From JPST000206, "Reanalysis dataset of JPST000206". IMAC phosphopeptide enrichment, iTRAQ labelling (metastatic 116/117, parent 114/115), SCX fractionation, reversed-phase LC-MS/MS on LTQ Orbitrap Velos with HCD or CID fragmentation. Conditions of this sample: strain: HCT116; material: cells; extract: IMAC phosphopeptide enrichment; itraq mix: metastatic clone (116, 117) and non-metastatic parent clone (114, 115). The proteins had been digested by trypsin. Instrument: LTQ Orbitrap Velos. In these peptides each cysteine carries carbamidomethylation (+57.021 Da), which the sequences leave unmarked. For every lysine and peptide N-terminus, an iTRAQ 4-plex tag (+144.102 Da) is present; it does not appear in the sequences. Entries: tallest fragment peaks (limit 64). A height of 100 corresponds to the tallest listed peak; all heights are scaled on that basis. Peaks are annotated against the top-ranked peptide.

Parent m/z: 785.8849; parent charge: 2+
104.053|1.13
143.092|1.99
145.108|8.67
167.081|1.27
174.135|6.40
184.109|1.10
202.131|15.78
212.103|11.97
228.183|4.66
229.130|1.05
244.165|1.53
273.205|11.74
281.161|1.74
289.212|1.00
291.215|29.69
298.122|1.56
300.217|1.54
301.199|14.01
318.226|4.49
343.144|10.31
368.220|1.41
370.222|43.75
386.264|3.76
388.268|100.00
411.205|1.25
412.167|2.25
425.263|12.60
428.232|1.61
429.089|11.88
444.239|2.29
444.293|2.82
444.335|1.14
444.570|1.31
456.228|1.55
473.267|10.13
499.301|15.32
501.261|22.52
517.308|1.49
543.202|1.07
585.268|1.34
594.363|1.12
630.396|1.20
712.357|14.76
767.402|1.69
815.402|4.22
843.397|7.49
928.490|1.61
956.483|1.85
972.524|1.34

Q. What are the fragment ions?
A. 291.215 (y1 +K) | 388.268 (y2 +P) | 517.308 (y3 +E) | 630.396 (y4 +L) | 972.524 (y7 +PNM) | 202.131 (b1 +G) | 301.199 (b2 +V) | 499.301 (y3-H2O) | 370.222 (b3-H3PO4) | 501.261 (b4-H3PO4) | 712.357 (b6-H3PO4) | 843.397 (b7-H3PO4) | 956.483 (b8-H3PO4) | 174.135 (a1) | 273.205 (a2) | 184.109 (int(PN-CO)) | 212.103 (int(PN)) | 343.144 (int(MPN)) | 456.228 (int(PNML)) | 585.268 (int(PNMLE)) | 104.053 (imm(M)) | 145.108 (whole tag)

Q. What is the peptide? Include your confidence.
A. GVS(ph)MPNMLEPK (confidence 99%)

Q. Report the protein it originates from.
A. Actin-binding LIM protein 1 (ABLIM1, O14639), residues 704 to 714.

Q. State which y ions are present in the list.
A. y1, y2, y3, y4 and y7.

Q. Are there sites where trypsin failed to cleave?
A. No missed cleavages.

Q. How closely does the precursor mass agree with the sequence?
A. Against the calculated m/z of 785.8843, the error is +0.8 ppm.